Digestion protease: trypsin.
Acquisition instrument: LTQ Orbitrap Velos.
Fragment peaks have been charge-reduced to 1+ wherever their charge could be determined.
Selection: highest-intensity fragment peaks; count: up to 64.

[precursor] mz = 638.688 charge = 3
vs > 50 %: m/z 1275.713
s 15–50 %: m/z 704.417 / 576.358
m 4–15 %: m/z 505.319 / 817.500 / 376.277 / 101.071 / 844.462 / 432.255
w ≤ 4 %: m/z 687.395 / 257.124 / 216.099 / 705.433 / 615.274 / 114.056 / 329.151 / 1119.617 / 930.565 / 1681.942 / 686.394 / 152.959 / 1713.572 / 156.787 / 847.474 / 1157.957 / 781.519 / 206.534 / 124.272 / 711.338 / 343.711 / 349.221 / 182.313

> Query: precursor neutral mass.
Neutral mass: 1913.042 Da; formula: (m/z − 1.00728) × 3.

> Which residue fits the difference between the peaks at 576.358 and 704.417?
gap=128.059; residue=glutamine (Q); residue mass=128.059

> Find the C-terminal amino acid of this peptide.
K, that is, lysine.

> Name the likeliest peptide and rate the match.
[Acetyl]-ASQTQGIQQLLQAEK[TMT6plex] 0.99

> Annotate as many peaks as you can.
704.42,y4+
576.36,y3+
505.32,y2+
817.50,y5+
376.28,y1+
101.07,immonium Q
687.40,y4-NH3+
615.27,b6+
114.06,b1+
329.15,b3+
711.34,b7-NH3+
343.71,y4-H2O++

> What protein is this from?
V-type proton ATPase subunit G 2 (Atp6v1g2, Q9WTT4), residues 2 to 16.

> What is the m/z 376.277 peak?
That peak, m/z 376.277, is y1+: the last residue (K), charge 1+.

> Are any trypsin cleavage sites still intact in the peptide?
Zero missed sites.